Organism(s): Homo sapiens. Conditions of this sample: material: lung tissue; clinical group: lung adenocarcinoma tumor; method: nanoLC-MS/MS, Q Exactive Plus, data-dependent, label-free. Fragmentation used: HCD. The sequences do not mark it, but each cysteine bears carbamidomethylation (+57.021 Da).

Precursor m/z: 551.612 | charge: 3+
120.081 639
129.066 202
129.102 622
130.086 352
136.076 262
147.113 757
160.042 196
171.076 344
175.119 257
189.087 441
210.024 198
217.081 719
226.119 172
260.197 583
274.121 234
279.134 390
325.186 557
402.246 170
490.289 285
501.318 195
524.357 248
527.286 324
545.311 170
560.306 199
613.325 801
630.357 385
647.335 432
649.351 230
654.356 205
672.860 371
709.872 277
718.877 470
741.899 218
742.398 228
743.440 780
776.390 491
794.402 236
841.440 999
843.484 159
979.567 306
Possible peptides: {"TDEEAQHVLEVVQR": "99%"}
Mods: none
Calculated monoisotopic mass: 1651.8166 Da
Share of listed intensity explained: 39%
Protein: Melanophilin (MLPH, Q9BV36)
Protein positions: 11-24
Species: Homo sapiens
Order not fixed by the main ion series: E4-Q6, H7-V8, V12-Q13
Labelled peaks:
y1 175.119
a2 189.087
b2 217.081
y3 402.246
y8(2+) 490.289
y4 501.318
y9-H2O(2+) 545.311
y5-NH3 613.325
y5 630.357
y11(2+) 654.356
y12-H2O(2+) 709.872
y12(2+) 718.877
y6 743.440
y13(2+) 776.390
y8 979.567